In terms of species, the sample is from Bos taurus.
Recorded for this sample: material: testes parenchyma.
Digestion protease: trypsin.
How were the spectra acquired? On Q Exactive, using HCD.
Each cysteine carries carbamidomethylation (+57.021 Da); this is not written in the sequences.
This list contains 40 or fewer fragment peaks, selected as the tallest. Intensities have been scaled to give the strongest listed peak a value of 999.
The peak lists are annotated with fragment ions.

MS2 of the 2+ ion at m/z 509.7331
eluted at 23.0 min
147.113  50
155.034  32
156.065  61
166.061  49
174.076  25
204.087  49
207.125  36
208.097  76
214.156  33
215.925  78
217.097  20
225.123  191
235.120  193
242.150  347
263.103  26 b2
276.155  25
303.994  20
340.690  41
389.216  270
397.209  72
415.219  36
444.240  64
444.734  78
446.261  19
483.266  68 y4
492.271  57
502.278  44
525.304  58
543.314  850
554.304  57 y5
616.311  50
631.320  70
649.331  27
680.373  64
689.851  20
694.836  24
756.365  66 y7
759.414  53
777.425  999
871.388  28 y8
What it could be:
1. FDSDAPNPR [90%]
PTMs: none
Elemental formula: C43H63N13O16
Monoisotopic mass: 1017.4516 Da
Precursor error: +0.1 ppm
Share of listed intensity explained: 6%
Measured neutral mass: 1017.452 Da